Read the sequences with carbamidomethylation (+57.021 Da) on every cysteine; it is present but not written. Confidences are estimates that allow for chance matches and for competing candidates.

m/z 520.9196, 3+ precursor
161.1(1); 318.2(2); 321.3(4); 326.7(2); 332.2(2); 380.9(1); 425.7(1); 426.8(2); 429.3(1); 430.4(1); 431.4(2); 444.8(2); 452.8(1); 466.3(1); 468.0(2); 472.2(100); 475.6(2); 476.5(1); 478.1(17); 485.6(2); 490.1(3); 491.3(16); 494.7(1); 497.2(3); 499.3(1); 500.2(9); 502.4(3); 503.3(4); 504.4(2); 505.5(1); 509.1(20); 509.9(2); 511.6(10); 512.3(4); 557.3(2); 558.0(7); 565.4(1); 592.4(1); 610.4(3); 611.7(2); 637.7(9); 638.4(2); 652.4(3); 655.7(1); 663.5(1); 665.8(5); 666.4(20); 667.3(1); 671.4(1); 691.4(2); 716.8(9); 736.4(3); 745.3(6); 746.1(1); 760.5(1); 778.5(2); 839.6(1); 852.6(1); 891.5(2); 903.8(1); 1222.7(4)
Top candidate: AGTGCYVSISEDK[+8.0142]R[+10.0083] (confident)
Mods: a heavy SILAC label on K13 and a heavy SILAC label on R14 | Matched intensity: 61% | Cleavages seen: 9 of 13 | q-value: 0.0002 | Protein match: Uncharacterized protein SAV1921 (SAV1921, Q99SW6) | Neutral mass: 1559.737 Da
Annotated peaks: 321.3 y2 | 426.8 y7²⁺ | 444.8 y11³⁺ | 472.2 y12-H2O³⁺ | 490.1 b10-H2O²⁺ | 491.3 y13-H2O³⁺ | 558.0 y9²⁺ | 610.4 b6 | 637.7 y10²⁺ | 652.4 y5 | 666.4 y11²⁺ | 691.4 b7-H2O | 716.8 y12²⁺ | 736.4 y13-H2O²⁺ | 745.3 y13²⁺ | 778.5 b8-H2O | 1222.7 b12-H2O

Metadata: This sample is of Staphylococcus aureus subsp. aureus str. Newman origin. Digestion protease: trypsin. Method used for fragmentation: CID. Low-resolution MS/MS; allow 0.5 m/z on fragment masses.